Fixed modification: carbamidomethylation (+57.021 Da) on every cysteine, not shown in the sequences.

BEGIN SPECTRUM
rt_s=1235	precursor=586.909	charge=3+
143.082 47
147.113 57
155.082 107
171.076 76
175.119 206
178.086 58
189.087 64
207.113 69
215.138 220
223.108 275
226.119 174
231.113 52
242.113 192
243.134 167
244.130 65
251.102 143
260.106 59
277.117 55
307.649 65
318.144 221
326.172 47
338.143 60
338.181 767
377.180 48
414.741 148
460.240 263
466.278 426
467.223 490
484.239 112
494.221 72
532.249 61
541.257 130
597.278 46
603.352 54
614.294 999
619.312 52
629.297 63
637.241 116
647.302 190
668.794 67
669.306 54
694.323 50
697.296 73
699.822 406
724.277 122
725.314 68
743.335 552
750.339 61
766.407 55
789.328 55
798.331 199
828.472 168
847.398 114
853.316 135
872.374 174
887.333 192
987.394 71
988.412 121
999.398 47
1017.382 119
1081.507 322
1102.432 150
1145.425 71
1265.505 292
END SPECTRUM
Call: YSDKYDDEEFEYR (confident, 99%)
Protein: Cyclin-dependent kinases regulatory subunit 1 (CKS1B, P61024) | Position in protein: 8-20 | Species: Homo sapiens | Neutral mass: 1757.705 Da
Assigned peaks: 175.12 [y1], 223.11 [a2], 244.13 [int(DK)], 251.10 [b2], 277.12 [int(EF)], 307.65 [y4++], 338.18 [y2], 467.22 [y3], 494.22 [b4], 614.29 [y4], 697.30 [y10++], 725.31 [y5-H2O], 743.34 [y5], 789.33 [y12-H2O++], 798.33 [y12++], 872.37 [y6], 887.33 [b7], 987.39 [y7], 1102.43 [y8], 1145.43 [b9], 1265.51 [y9]

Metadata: Organism(s): Homo sapiens. Sample conditions: strain: HEK293T; material: virus-like particles; genotype: GAG-unrelated bait (control). MS2 fragmentation method: HCD.